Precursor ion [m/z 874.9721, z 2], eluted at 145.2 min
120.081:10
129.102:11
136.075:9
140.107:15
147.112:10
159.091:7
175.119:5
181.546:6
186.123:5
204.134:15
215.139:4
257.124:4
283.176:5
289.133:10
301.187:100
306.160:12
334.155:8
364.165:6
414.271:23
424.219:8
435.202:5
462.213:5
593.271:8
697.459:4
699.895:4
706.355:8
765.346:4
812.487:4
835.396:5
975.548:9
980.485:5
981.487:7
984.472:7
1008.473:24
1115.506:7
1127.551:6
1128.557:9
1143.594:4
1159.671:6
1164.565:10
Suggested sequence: WFQQK[+56.0262]YDGIILPGK 0.90
Error: -0.1 ppm
Intensity explained: 60%
Backbone bonds with an ion: 10 of 13
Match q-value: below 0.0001
Species: Homo sapiens
Ions assigned:
301.19  y3
414.27  y4
204.13  y2
306.16  a2
129.10  y1-H2O
147.11  y1
120.08  imm. F
975.55  y9
136.08  imm. Y
334.16  b2
159.09  imm. W
1159.67  y10
462.21  b3
283.18  y3-H2O
186.12  y2-H2O
257.12  internal QQ
697.46  y7
812.49  y8

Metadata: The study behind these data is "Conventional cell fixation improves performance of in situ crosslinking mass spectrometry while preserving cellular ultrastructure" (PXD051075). Organisms in this study: Escherichia coli and Homo sapiens. Experimental condition: strain: A549; material: cells; treatment: 4% formaldehyde fixation; dose: 1 mM labeling reagent; time: 30 min labeling; medium: Ham's F-12K with 10% FBS. Digestion protease: trypsin. Peptides were fragmented with HCD and the spectra were recorded on Orbitrap Eclipse.